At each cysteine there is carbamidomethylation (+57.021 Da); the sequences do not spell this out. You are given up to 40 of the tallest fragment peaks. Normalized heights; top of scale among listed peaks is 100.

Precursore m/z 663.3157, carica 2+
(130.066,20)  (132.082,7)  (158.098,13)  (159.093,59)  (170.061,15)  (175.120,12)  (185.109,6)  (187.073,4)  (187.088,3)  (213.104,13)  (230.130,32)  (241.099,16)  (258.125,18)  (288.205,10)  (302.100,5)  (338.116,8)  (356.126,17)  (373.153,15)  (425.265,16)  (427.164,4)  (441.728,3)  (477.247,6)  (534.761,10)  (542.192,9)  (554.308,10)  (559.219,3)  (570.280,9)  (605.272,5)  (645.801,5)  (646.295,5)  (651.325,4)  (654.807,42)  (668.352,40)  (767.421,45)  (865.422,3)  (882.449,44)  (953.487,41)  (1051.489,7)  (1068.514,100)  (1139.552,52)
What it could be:
1. WADADVNEHLR, probability 99%
Modifications: none | Monoisotopic mass: 1324.6160 Da | Mass error: +0.6 ppm | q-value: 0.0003 | Observed mass: 1324.617 Da | Termini: one end was not made by the enzyme | Order not fixed by the main ion series: none
Peak labels: y9 = 1068.514 | imm W = 159.093 | y10 = 1139.552 | y6 = 767.421 | y7 = 882.449 | p-NH3++ = 654.807 | y8 = 953.487 | y5 = 668.352 | a2 = 230.130 | b2 = 258.125 | y3 = 425.265 | b3 = 373.153 | y1 = 175.120 | y2 = 288.205 | y4 = 554.308 | y9++ = 534.761 | y10++ = 570.280 | y9-NH3 = 1051.489 | y8++ = 477.247 | int(DAD) = 302.100 | y5-NH3 = 651.325 | int(AD) = 187.073 | b5 = 559.219 | y7++ = 441.728 | y7-NH3 = 865.422

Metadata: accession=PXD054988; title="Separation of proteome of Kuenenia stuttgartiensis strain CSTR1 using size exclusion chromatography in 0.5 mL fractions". Species: Candidatus Kuenenia stuttgartensis. Proteolysis was carried out with trypsin. MS/MS on Orbitrap Fusion, fragmentation by HCD.